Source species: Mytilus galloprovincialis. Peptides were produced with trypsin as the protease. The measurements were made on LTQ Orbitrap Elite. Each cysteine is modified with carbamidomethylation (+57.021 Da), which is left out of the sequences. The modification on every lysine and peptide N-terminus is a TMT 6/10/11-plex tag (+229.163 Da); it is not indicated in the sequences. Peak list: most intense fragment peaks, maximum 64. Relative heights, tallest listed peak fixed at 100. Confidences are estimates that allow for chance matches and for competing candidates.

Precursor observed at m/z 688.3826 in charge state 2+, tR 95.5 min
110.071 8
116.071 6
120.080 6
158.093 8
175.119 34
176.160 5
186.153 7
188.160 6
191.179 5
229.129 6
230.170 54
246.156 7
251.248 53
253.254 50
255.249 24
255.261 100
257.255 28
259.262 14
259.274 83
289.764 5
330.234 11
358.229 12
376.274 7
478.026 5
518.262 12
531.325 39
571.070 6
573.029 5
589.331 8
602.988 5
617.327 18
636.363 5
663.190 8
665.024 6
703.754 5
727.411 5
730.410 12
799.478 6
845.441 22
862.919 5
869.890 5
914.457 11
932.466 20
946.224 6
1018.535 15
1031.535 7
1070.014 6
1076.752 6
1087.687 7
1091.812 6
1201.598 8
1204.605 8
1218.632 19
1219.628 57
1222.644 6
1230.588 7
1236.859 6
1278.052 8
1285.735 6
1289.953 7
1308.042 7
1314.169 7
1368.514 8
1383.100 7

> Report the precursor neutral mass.
1374.751 Da, found by subtracting 1.00728 from the m/z and multiplying the difference by 2.

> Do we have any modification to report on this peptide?
Nope.

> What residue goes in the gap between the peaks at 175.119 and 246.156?
Delta = 71.037; match: alanine (A) (residue mass 71.037).

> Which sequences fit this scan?
QCVIDSVVAR, 99%

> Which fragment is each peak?
- y1-NH3, 158.093
- y1, 175.119
- y2-NH3, 229.129
- cleaved tag, 230.170
- y2, 246.156
- a1, 330.234
- b1, 358.229
- b2, 518.262
- y5, 531.325
- a3, 589.331
- b3, 617.327
- b4, 730.410
- b5, 845.441
- b6-H2O, 914.457
- b6, 932.466
- y9, 1018.535
- b7, 1031.535

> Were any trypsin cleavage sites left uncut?
Missed sites: 0.

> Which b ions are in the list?
b1, b2, b3, b4, b5, b6 and b7.

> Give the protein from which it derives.
Ras-related protein R-Ras2 (MGAL_10B006939, A0A8B6G4H9), residues 53 to 62.

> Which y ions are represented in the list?
y1, y2, y5 and y9.